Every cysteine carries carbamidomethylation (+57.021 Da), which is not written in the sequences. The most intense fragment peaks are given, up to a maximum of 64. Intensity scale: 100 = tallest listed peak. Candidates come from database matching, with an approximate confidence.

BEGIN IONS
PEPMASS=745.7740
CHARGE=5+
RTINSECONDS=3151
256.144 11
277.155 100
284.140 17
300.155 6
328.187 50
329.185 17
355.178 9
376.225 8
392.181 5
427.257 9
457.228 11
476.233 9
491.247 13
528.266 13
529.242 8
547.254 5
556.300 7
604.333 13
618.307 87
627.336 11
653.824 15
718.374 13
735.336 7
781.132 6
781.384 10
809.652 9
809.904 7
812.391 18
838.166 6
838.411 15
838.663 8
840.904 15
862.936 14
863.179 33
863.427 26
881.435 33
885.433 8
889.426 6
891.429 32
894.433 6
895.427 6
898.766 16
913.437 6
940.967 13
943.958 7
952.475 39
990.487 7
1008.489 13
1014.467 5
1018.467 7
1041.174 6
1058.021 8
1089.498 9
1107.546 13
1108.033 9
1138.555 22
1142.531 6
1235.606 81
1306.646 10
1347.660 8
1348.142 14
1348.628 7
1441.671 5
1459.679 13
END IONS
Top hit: YLVDLVEAKPTAEGDDKVTGPGYAPWAYNKEEAK - high, 99%
Chemical formula: C169H254N40O55
Error: +0.7 ppm
Intensity explained: 69%
Backbone bonds with an ion: 17 of 33
Measured neutral mass: 3723.834 Da
Marked peaks:
- 256.144: int PW-CO
- 277.155: b2
- 284.140: int PW
- 300.155: int VEA
- 328.187: int LVD
- 329.185: y3-H2O
- 355.178: int APW
- 376.225: b3
- 427.257: int VDLV
- 457.228: int DLVE
- 476.233: y4
- 491.247: b4
- 556.300: b10-NH3++
- 604.333: b5
- 618.307: y10++
- 653.824: y11++
- 718.374: y6
- 812.391: y14++
- 840.904: y15++
- 863.427: y7-H2O
- 881.435: y7
- 891.429: y16++
- 898.766: y25+++
- 940.967: y17++
- 952.475: y8
- 1041.174: b29+++
- 1138.555: y9
- 1235.606: y10
- 1306.646: y11

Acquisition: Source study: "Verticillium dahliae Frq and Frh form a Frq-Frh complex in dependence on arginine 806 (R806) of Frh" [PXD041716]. Biological source: Verticillium dahliae JR2. The study tests whether the clock proteins Frq and Frh of the plant pathogenic fungus Verticillium dahliae form a complex, and whether this depends on arginine 806 of Frh. GFP pull-downs from strains expressing Frh-GFP or Frh(R806H)-GFP were compared with a wild-type control carrying free GFP, in three biological replicates. Protein digestion was performed with trypsin. Instrument and fragmentation method: Q Exactive HF, HCD.